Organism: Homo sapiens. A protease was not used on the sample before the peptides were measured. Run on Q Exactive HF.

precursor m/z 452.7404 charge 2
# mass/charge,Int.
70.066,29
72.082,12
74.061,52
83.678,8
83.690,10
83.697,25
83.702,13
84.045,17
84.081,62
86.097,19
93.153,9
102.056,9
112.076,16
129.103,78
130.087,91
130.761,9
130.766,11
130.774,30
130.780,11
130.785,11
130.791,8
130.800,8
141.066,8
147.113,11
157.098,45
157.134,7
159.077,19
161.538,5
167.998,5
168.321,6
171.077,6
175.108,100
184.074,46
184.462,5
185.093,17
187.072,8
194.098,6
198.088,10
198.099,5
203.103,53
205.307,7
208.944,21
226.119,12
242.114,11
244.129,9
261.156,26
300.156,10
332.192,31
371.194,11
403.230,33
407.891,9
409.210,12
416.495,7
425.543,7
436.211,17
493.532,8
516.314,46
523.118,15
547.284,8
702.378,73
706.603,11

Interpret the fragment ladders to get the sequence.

Precursor at m/z 452.7404 and 2+, hence neutral mass 903.466 Da.

Starting from water plus a proton (19.018), the y series reads from the C-terminus:
y1 147.113: +128.095 = K
y2 261.156: +114.043 = N
y3 332.192: +71.036 = A
y4 403.230: +71.038 = A
y5 516.314: +113.084 = L/I
y(n) 702.378: +186.064 = maybe W, or A + D, or E + G; order not shown
Subtract the last y ion from the whole peptide (MH+): 202.10 = maybe A + M, or C + V, or T + T; order not shown

Putting the steps together: {202.10}{186.064}LAANK. This is not a full sequence. L stands for leucine or isoleucine, which have the same mass.

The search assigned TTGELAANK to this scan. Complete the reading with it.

Gap 202.10 -> TT (202.095)
Gap 186.064 -> GE (186.064)
Peptide mass: 903.466 Da (calculated).

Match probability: 99%
Assignments: 74.061 is a1, 84.045 is Imm-E-H2O, 84.081 is Imm-K-NH3, 86.097 is Imm-L/I, 102.056 is Imm-E, 129.103 is y1-H2O, 130.087 is y1-NH3, 141.066 is TG-H2O internal, 147.113 is y1, 159.077 is TG internal, 175.108 is a2, 185.093 is b2-H2O, 187.072 is GE internal, 203.103 is b2, 242.114 is b3-H2O, 244.129 is y2-NH3, 261.156 is y2, 300.156 is GEL internal, 332.192 is y3, 371.194 is GELA internal, 403.230 is y4, 516.314 is y5, 702.378 is y7